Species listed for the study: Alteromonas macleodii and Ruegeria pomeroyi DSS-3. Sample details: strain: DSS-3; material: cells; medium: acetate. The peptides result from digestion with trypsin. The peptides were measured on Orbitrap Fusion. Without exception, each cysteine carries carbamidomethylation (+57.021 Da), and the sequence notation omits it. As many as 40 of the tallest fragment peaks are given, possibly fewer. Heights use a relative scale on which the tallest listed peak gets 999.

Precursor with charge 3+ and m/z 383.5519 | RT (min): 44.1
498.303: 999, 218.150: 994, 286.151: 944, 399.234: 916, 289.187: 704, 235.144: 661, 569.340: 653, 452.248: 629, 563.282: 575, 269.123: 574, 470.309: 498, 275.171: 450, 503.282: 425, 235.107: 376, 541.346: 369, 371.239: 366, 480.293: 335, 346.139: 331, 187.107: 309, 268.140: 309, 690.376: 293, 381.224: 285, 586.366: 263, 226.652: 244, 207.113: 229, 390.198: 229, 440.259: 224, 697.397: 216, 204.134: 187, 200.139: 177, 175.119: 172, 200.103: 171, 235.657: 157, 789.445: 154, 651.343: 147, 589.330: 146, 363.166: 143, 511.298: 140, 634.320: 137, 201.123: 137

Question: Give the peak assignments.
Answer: y2 = 218.150 | y3 = 289.187 | y4 = 452.248 | y6 = 651.343 | b2 = 286.151 | b3 = 399.234 | b4 = 498.303 | b5 = 569.340 | b6 = 697.397 | y2-18 = 200.139 | y2-17 = 201.123 | y5-17 = 563.282 | y6-17 = 634.320 | b2-18 = 268.140 | b2-17 = 269.123 | b3-18 = 381.224 | b4-18 = 480.293 | a3 = 371.239 | a4 = 470.309 | a5 = 541.346 | AQ internal = 200.103 | YA-28 internal = 207.113 | YA internal = 235.107 | AQY internal = 363.166

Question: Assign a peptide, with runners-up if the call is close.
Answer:
  ERLVAQYAAK: 0.99